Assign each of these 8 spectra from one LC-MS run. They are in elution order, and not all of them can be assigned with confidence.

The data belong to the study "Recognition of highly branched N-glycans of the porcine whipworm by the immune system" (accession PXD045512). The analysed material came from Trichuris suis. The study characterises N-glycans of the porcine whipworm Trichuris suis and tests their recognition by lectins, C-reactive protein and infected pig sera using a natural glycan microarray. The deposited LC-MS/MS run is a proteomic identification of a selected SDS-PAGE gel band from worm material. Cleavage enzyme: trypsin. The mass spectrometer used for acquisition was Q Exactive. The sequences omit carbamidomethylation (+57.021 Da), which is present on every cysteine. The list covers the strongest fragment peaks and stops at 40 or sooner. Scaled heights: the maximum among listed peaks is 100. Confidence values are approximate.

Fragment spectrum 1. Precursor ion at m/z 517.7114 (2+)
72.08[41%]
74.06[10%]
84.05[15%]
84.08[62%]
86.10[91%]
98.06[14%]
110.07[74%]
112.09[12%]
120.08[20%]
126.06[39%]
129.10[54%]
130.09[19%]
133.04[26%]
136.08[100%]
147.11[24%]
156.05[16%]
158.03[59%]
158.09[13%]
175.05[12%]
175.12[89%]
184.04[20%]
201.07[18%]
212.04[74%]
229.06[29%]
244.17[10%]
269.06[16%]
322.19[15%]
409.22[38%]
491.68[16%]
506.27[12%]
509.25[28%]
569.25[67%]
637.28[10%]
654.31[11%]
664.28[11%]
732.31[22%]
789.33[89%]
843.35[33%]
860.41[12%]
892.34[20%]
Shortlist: unknown

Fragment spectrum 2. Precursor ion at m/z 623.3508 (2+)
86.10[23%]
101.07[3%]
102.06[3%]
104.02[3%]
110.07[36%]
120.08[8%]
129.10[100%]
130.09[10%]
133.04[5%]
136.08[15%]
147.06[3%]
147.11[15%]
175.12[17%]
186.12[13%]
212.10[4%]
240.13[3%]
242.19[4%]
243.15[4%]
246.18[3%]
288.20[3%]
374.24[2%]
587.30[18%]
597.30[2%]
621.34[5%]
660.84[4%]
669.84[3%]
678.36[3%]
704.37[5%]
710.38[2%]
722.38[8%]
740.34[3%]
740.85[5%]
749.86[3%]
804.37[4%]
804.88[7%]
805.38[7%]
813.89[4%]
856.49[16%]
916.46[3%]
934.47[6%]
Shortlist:
* FGGKPGQSINIK [65%]
* something else [35%]
Assigned peaks:
147.11 → y1 +K
374.24 → y3 +NI
856.49 → y8
129.10 → y1-H2O
130.09 → y1-NH3
242.19 → y2-H2O
86.10 → imm. L/I
101.07 → imm. Q
120.08 → imm. F

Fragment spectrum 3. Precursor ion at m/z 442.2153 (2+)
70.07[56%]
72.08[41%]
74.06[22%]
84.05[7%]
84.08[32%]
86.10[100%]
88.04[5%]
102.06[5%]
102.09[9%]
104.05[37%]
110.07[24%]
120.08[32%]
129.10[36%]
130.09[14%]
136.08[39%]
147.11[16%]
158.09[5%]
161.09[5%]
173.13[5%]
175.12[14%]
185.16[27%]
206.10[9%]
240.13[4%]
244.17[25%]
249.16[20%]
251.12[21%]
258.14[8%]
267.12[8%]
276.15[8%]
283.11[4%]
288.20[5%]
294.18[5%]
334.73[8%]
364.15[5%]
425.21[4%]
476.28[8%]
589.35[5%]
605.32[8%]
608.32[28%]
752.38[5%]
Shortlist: not identified

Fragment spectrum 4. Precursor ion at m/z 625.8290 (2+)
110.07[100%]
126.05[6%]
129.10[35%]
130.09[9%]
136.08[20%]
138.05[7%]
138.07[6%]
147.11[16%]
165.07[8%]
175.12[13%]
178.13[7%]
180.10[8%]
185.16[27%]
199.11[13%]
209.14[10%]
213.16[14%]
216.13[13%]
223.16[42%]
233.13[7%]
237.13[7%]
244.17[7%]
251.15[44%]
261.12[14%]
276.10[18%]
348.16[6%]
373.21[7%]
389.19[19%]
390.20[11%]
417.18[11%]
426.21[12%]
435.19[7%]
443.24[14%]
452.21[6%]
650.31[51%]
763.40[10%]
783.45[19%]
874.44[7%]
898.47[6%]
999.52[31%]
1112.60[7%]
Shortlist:
* KFPEVYPTNR [45%]
* something else [55%]
Assigned peaks:
175.12 → y1 +R
650.31 → y5
136.08 → imm. Y

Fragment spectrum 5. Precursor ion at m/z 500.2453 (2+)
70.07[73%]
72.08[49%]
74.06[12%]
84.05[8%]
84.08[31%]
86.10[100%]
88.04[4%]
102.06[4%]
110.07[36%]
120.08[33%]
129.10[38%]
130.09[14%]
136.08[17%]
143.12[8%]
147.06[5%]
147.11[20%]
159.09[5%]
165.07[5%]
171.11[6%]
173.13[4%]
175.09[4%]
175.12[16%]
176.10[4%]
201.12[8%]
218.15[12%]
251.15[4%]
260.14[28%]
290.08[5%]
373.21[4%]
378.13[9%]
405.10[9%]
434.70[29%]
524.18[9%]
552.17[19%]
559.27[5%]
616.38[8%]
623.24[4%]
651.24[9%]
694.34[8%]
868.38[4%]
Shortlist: none found

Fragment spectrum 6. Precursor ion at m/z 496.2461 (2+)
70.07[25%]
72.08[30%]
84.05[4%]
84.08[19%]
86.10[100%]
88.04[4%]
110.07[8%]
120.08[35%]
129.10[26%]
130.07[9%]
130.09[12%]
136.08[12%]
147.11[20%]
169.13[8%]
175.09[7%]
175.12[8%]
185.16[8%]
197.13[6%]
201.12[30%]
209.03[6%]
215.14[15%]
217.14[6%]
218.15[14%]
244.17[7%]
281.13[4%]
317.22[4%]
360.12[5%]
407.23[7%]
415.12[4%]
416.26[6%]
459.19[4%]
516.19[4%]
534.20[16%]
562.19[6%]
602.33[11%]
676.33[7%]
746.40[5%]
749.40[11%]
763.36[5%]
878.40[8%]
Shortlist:
* DLEDQLMK [45%]
* TIEETEAAK [10%]
* something else [45%]
Different peptides fit this precursor.
Assigned peaks under the best match:
147.11 → y1 +K
763.36 → y6
129.10 → y1-H2O
130.09 → y1-NH3
88.04 → a1
201.12 → a2
84.05 → imm. E-H2O
84.08 → imm. K-NH3
86.10 → imm. L/I

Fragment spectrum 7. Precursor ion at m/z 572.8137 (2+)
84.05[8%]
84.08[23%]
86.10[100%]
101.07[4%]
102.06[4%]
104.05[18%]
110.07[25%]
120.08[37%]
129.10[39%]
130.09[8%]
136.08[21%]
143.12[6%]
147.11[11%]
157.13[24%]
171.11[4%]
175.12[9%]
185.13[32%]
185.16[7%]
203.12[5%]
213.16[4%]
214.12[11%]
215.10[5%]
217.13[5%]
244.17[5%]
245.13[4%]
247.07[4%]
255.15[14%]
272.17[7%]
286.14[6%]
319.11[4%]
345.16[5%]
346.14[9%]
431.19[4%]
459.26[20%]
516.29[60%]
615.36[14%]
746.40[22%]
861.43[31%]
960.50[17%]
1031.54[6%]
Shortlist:
* LAVHLAMDFK [55%]
* something else [45%]
Assigned peaks:
147.11 → y1 +K
861.43 → y7
960.50 → y8 +V
1031.54 → y9 +A
185.13 → b2 +LA
129.10 → y1-H2O
130.09 → y1-NH3
157.13 → a2
143.12 → internal AV-CO
171.11 → internal AV
247.07 → internal MD
431.19 → internal LAMD
84.08 → imm. K-NH3
86.10 → imm. L/I
104.05 → imm. M
110.07 → imm. H
120.08 → imm. F

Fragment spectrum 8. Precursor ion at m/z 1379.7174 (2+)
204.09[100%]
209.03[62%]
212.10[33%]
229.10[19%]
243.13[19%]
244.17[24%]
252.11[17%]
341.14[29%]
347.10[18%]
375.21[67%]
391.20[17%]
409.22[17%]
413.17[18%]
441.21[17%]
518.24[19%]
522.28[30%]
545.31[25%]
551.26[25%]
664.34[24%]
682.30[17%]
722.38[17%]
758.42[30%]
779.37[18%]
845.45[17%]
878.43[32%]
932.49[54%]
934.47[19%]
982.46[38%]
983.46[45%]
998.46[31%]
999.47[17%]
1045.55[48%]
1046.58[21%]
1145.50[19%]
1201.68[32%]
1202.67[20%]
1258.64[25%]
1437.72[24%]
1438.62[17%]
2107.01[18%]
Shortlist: not identified